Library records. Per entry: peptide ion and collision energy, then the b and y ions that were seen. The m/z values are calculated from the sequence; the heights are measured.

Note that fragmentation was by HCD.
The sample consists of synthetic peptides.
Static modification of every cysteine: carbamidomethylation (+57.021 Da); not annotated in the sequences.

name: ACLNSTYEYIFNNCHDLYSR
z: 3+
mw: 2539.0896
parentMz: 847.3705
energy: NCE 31
| Ion m/z | I % | assignment |
| ---: | ---: | ---: |
| 175.1190 | 9 | y1 |
| 232.0750 | 100 | b2 |
| 262.1510 | 16 | y2 |
| 345.1591 | 12 | b3 |
| 395.6957 | 1 | y6²⁺ |
| 425.2143 | 17 | y3 |
| 459.2020 | 4 | b4 |
| 475.7111 | 2 | y7²⁺ |
| 532.7325 | 3 | y8²⁺ |
| 538.2984 | 29 | y4 |
| 546.2341 | 3 | b5 |
| 589.7540 | 8 | y9²⁺ |
| 653.3253 | 18 | y5 |
| 663.2882 | 25 | y10²⁺ |
| 719.8303 | 14 | y11²⁺ |
| 790.3842 | 16 | y6 |
| 801.3619 | 16 | y12²⁺ |
| 865.8832 | 14 | y13²⁺ |
| 947.4149 | 16 | y14²⁺ |
| 950.4149 | 15 | y7 |
| 997.9387 | 8 | y15²⁺ |
| 1041.4547 | 11 | y16²⁺ |
| 1064.4578 | 18 | y8 |
| 1098.4762 | 10 | y17²⁺ |
| 1155.0182 | 7 | y18²⁺ |
| 1178.5007 | 30 | y9 |
| 1325.5691 | 54 | y10 |
| 1438.6532 | 17 | y11 |
| 1601.7166 | 10 | y12 |
| 1730.7592 | 5 | y13 |
| 1893.8225 | 2 | y14 |
END

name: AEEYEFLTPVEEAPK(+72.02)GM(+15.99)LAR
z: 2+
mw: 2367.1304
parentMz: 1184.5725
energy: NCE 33
| Ion m/z | I % | assignment |
| ---: | ---: | ---: |
| 175.1190 | 15 | y1 |
| 201.0870 | 26 | b2 |
| 246.1561 | 4 | y2 |
| 330.1296 | 40 | b3 |
| 493.1929 | 11 | b4 |
| 563.2970 | 7 | y5 |
| 622.2355 | 9 | b5 |
| 769.3039 | 8 | b6 |
| 860.4658 | 24 | y7 |
| 882.3880 | 6 | b7 |
| 931.5030 | 25 | y8 |
| 983.4357 | 6 | b8 |
| 1060.5455 | 14 | y9 |
| 1189.5881 | 11 | y10 |
| 1385.7094 | 100 | y12 |
| 1486.7570 | 31 | y13 |
| 1599.8411 | 8 | y14 |
| 1746.9094 | 4 | y15 |
END

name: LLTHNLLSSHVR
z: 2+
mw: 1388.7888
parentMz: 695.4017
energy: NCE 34
| Ion m/z | I % | assignment |
| ---: | ---: | ---: |
| 175.1190 | 75 | y1 |
| 227.1754 | 25 | b2 |
| 531.7938 | 36 | y9²⁺ |
| 579.3250 | 9 | b5 |
| 582.3176 | 22 | y10²⁺ |
| 585.3104 | 36 | y5 |
| 692.4090 | 8 | b6 |
| 698.3944 | 31 | y6 |
| 811.4785 | 55 | y7 |
| 925.5214 | 100 | y8 |
| 1062.5803 | 33 | y9 |
| 1163.6279 | 15 | y10 |
END

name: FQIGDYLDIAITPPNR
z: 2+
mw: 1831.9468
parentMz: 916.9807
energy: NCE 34
| Ion m/z | I % | assignment |
| ---: | ---: | ---: |
| 175.1190 | 8 | y1 |
| 276.1343 | 85 | b2 |
| 289.1619 | 1 | y2 |
| 386.2146 | 5 | y3 |
| 389.2183 | 6 | b3 |
| 446.2398 | 2 | b4 |
| 483.2674 | 100 | y4 |
| 561.2667 | 3 | b5 |
| 584.3151 | 45 | y5 |
| 697.3992 | 23 | y6 |
| 724.3301 | 3 | b6 |
| 768.4363 | 49 | y7 |
| 837.4141 | 3 | b7 |
| 881.5203 | 50 | y8 |
| 952.4411 | 3 | b8 |
| 996.5472 | 52 | y9 |
| 1065.5251 | 1 | b9 |
| 1109.6313 | 37 | y10 |
| 1136.5623 | 1 | b10 |
| 1272.6947 | 32 | y11 |
| 1387.7216 | 14 | y12 |
| 1444.7430 | 63 | y13 |
| 1557.8271 | 48 | y14 |
END

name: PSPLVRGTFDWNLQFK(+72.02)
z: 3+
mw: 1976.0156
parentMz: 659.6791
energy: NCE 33
| Ion m/z | I % | assignment |
| ---: | ---: | ---: |
| 110.0706 | 11 | y1²⁺ |
| 185.0921 | 4 | b2 |
| 478.2716 | 5 | b9²⁺ |
| 494.2609 | 5 | y3 |
| 635.8088 | 10 | y9²⁺ |
| 650.3984 | 18 | b6 |
| 707.4199 | 100 | b7 |
| 808.4676 | 61 | b8 |
| 1169.5626 | 20 | y8 |
| 1270.6102 | 3 | y9 |
| 1327.6317 | 28 | y10 |
END

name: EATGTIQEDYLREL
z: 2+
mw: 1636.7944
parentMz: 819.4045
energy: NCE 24
| Ion m/z | I % | assignment |
| ---: | ---: | ---: |
| 201.0870 | 11 | b2 |
| 261.1445 | 6 | y2 |
| 302.1347 | 10 | b3 |
| 359.1561 | 5 | b4 |
| 417.2456 | 44 | y3 |
| 460.2038 | 16 | b5 |
| 530.3297 | 24 | y4 |
| 533.2642 | 3 | y8²⁺ |
| 573.2878 | 13 | b6 |
| 589.8062 | 7 | y9²⁺ |
| 640.3301 | 3 | y10²⁺ |
| 668.8408 | 5 | y11²⁺ |
| 689.3359 | 10 | b12²⁺ |
| 693.3930 | 21 | y5 |
| 701.3464 | 9 | b7 |
| 719.3646 | 49 | y12²⁺ |
| 753.8572 | 17 | b13²⁺ |
| 754.8832 | 4 | y13²⁺ |
| 808.4199 | 33 | y6 |
| 830.3890 | 4 | b8 |
| 937.4625 | 52 | y7 |
| 945.4160 | 5 | b9 |
| 1065.5211 | 100 | y8 |
| 1108.4794 | 3 | b10 |
| 1178.6052 | 41 | y9 |
| 1221.5634 | 5 | b11 |
| 1279.6528 | 14 | y10 |
| 1336.6743 | 24 | y11 |
| 1377.6644 | 6 | b12 |
| 1437.7220 | 9 | y12 |
END

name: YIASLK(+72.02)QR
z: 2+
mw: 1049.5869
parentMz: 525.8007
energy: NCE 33
| Ion m/z | I % | assignment |
| ---: | ---: | ---: |
| 175.1190 | 11 | y1 |
| 277.1547 | 17 | b2 |
| 303.1775 | 3 | y2 |
| 308.6925 | 1 | y4²⁺ |
| 348.1918 | 2 | b3 |
| 352.2085 | 1 | y5²⁺ |
| 435.2238 | 1 | b4 |
| 503.2936 | 8 | y3 |
| 616.3777 | 7 | y4 |
| 703.4097 | 24 | y5 |
| 774.4468 | 100 | y6 |
| 887.5309 | 7 | y7 |
END

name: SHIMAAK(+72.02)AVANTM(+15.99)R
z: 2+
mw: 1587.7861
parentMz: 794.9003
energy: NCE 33
| Ion m/z | I % | assignment |
| ---: | ---: | ---: |
| 175.1190 | 13 | y1 |
| 225.0982 | 100 | b2 |
| 338.1823 | 67 | b3 |
| 423.2020 | 2 | y3 |
| 469.2228 | 9 | b4 |
| 537.2449 | 3 | y4 |
| 540.2599 | 13 | b5 |
| 608.2820 | 6 | y5 |
| 611.2970 | 9 | b6 |
| 707.3505 | 5 | y6 |
| 751.3843 | 13 | y13²⁺ |
| 778.3876 | 6 | y7 |
| 811.4131 | 5 | b7 |
| 882.4502 | 7 | b8 |
| 978.5037 | 9 | y8 |
| 981.5186 | 3 | b9 |
| 1049.5408 | 12 | y9 |
| 1052.5558 | 2 | b10 |
| 1120.5779 | 13 | y10 |
| 1251.6184 | 22 | y11 |
| 1364.7025 | 12 | y12 |
END

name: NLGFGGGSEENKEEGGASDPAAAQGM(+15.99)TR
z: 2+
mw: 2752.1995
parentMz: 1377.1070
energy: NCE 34
| Ion m/z | I % | assignment |
| ---: | ---: | ---: |
| 175.1190 | 75 | y1 |
| 228.1343 | 70 | b2 |
| 285.1557 | 63 | b3 |
| 432.2242 | 41 | b4 |
| 489.2456 | 100 | b5 |
END